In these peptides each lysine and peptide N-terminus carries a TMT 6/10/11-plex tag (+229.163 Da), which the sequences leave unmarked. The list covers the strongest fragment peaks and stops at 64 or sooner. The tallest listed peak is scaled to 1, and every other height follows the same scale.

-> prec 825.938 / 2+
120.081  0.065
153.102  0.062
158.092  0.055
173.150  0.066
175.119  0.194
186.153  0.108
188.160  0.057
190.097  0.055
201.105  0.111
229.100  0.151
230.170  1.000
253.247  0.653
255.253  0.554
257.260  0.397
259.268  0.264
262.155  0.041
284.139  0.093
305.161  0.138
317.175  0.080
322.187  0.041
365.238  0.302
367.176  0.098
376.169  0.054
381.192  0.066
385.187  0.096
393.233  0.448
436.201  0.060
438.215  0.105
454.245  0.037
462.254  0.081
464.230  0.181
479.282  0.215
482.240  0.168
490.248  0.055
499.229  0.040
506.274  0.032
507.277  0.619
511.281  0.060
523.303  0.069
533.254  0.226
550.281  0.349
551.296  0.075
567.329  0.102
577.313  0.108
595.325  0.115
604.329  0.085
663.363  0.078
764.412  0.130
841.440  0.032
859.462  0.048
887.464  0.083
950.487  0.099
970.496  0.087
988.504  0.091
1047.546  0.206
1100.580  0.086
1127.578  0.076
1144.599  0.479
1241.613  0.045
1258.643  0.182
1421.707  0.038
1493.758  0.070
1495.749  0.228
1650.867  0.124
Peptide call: YNPPWTIPMFR [high, 99%]
PTMs: only the fixed ones; Share of listed intensity explained: 64%; Protein's organism: Pisum sativum; Observed mass: 1649.861 Da; Residues whose order the peaks leave open: P8-M9
Fragment annotation:
imm(F)	120.081
y1-NH3	158.092
y1	175.119
internal PM-CO	201.105
internal PM	229.100
tag ion	230.170
internal PW	284.139
y2-NH3	305.161
y2	322.187
a1	365.238
internal PWT-H2O	367.176
internal PMF	376.169
internal PPW	381.192
internal PWT	385.187
b1	393.233
y3-NH3	436.201
a2	479.282
internal PPWT	482.240
b2-NH3	490.248
b2	507.277
y4-NH3	533.254
y4	550.281
internal PPWTI	595.325
b3	604.329
y5	663.363
y6	764.412
a5	859.462
b5	887.464
y7	950.487
b6-H2O	970.496
b6	988.504
y8	1047.546
y9-NH3	1127.578
y9	1144.599
y10-NH3	1241.613
y10	1258.643
prec	1650.867

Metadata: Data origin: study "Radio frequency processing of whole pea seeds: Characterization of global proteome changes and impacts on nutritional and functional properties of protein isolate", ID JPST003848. Taxonomy: Lathyrus oleraceus subsp. oleraceus. Enzymatic digestion was performed using trypsin. Instrument | Q Exactive.